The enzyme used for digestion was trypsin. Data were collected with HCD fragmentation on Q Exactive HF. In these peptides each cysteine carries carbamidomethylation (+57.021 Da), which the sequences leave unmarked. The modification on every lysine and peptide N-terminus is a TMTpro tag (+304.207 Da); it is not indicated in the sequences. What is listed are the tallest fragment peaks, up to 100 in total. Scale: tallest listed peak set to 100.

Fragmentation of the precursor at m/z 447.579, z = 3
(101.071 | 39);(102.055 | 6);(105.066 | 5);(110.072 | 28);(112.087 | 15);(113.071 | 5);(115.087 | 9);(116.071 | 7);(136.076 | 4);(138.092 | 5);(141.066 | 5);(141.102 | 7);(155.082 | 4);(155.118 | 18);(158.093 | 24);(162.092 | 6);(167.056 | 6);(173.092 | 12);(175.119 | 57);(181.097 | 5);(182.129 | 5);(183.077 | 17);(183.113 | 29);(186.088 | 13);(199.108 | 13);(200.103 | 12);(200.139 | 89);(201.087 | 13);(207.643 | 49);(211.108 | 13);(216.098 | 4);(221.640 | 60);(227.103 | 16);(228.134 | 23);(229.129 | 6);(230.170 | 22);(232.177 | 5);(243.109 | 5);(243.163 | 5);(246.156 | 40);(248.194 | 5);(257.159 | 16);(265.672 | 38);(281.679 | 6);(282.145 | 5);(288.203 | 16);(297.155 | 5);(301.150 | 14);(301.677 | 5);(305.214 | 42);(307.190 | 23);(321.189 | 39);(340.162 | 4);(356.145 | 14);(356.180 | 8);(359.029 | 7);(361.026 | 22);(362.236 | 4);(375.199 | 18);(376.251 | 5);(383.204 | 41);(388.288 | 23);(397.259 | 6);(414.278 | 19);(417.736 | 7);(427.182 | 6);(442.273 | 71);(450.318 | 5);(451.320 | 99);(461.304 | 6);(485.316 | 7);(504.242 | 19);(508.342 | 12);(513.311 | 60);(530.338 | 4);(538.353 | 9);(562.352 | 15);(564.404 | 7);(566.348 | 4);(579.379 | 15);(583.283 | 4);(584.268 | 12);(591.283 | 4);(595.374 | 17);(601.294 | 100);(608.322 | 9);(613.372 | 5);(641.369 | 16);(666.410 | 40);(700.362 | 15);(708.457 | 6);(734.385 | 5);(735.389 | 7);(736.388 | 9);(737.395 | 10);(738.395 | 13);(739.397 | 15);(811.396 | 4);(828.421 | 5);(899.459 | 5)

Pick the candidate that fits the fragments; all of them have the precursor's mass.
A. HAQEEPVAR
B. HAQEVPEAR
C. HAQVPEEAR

The peptide is HAQVPEEAR (C). Tally of matched b and y ions: 11 for A, 12 for B and 15 for C.

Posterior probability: 0.99
Interpreted peaks: 101.071 = Imm-Q | 102.055 = Imm-E | 110.072 = Imm-H | 112.087 = Imm-R-17 | 158.093 = y1-17 | 175.119 = y1 | 221.640 = b1^2 | 229.129 = y2-17 | 246.156 = y2 | 257.159 = b2^2 | 301.150 = y5^2 | 305.214 = cleaved tag | 321.189 = b3^2 | 356.145 = int. PEE | 375.199 = y3 | 414.278 = a1 | 427.182 = int. PEEA | 442.273 = b1 | 485.316 = a2 | 504.242 = y4 | 513.311 = b2 | 583.283 = y5-18 | 584.268 = y5-17 | 601.294 = y5 | 613.372 = a3 | 641.369 = b3 | 700.362 = y6 | 811.396 = y7-17 | 828.421 = y7 | 899.459 = y8